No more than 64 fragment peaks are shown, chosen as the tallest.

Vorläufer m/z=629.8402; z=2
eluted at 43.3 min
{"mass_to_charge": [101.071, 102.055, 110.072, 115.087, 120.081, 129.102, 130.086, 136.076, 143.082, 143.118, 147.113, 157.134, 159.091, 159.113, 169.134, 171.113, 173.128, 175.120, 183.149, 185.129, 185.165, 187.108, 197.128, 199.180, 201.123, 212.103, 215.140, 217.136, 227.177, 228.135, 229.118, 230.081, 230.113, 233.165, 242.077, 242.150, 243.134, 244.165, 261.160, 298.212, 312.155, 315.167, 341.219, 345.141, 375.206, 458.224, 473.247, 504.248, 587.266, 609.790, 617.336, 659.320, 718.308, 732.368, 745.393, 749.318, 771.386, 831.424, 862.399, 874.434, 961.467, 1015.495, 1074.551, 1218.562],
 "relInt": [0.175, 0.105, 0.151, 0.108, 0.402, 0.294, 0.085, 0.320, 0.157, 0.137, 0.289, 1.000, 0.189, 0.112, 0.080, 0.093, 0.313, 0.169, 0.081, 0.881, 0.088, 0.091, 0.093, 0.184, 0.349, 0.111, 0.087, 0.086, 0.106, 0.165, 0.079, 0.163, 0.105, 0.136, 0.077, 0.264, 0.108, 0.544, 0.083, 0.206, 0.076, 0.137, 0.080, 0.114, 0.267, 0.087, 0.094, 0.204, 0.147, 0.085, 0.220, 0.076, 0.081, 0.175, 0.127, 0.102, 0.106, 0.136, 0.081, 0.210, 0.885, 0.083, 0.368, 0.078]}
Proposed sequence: ALISEQIEMPK - 0.99
Chemical formula: C55H95N13O18S
Theoretical neutral mass: 1257.6639 Da
Precursor mass error: +1.6 ppm
Bonds covered: 9 of 10
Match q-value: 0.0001
From protein: Small ribosomal subunit protein mS38 (PSYICH_LOCUS258, A0A9P0G7P7)
Location: 179-189
Species: Psylliodes chrysocephalus
Observed mass: 1257.666 Da
Residues the ladder does not order: A1-L2
Peak assignments: immonium Q (101.071), immonium E (102.055), y1-H2O (129.102), y1-NH3 (130.086), y1 (147.113), a2 (157.134), int. IS-CO (173.128), b2 (185.129), int. LI-CO (199.180), int. IS (201.123), int. IE-CO (215.140), int. LI (227.177), int. QI (242.150), int. IE (243.134), y2 (244.165), b3 (298.212), int. SEQ (345.141), y3 (375.206), int. ISEQ (458.224), y4 (504.248), y5 (617.336), y6 (745.393), y7 (874.434), y8 (961.467), y9 (1074.551)

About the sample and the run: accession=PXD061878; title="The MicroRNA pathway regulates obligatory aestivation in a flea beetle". This sample is of Psylliodes chrysocephalus origin. Recorded for this sample: material: whole body, adult females (pool of 4). The protein sample was treated with trypsin for digestion. Instrument: Q Exactive, HCD.